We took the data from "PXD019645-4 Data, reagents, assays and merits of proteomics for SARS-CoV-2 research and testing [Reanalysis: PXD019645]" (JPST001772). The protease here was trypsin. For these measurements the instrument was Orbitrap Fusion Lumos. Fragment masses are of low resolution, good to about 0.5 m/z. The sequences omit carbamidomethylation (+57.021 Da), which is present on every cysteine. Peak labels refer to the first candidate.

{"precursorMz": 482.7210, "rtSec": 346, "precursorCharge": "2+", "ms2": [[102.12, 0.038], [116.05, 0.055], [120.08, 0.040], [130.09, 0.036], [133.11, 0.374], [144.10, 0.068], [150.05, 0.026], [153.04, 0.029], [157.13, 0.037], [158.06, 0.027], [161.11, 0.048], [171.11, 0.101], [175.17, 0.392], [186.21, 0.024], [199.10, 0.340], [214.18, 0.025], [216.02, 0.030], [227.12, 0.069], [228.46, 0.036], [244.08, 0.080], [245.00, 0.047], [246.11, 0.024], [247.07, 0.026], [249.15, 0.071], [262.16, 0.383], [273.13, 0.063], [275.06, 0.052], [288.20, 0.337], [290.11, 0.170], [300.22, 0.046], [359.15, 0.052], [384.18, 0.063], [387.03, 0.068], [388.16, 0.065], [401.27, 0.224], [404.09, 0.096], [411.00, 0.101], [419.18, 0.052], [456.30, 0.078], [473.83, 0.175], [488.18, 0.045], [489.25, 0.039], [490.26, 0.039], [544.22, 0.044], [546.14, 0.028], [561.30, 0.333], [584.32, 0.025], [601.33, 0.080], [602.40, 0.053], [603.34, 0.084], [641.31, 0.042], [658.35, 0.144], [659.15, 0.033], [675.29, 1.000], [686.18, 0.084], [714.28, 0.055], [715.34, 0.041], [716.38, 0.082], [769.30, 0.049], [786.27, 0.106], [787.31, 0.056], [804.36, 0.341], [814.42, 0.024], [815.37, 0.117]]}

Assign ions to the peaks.
y1 +R (175.17); y2 +L (288.20); y3 +L (401.27); y4 +C (561.30); y5 +N (675.29); y6 +E (804.36); b2 +CE (290.11); b3 +N (404.09); y1-H2O (157.13); y5-NH3 (658.35); b3-NH3 (387.03); b4-H2O (546.14); a1 (133.11); a2 (262.16); p-H2O^2 (473.83)

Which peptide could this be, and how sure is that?
CENCLLR
Confidence: very high, 99%